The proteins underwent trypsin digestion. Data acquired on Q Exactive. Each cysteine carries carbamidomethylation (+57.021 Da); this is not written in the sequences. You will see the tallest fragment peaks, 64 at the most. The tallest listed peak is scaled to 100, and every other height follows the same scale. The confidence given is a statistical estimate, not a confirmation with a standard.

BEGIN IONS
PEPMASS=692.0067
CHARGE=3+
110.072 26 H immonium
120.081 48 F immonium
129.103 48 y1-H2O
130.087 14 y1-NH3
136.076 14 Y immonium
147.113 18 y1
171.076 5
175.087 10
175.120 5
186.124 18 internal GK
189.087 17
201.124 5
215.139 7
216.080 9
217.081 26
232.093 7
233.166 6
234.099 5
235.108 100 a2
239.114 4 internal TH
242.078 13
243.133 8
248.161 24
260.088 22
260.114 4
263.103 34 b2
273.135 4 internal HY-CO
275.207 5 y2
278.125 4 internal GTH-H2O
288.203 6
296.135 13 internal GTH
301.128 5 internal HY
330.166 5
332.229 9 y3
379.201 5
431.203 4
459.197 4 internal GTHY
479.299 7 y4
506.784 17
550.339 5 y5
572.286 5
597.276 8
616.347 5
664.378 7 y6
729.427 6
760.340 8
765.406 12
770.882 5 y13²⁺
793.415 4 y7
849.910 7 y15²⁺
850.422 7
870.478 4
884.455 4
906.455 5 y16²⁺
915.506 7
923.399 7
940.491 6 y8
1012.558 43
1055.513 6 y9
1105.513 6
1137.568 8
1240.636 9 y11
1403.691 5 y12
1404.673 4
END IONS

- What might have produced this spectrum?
  DFLGTHYGKDFENAFGKK
Probability: 0.99
Also possible: -

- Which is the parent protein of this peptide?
  Mitochondrial carrier protein (NCU03561, Q1K4V9), residues 102 to 119.

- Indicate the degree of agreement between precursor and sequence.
  Referenced to the computed m/z of 692.0058, the error is +1.3 ppm.

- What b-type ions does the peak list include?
  b2.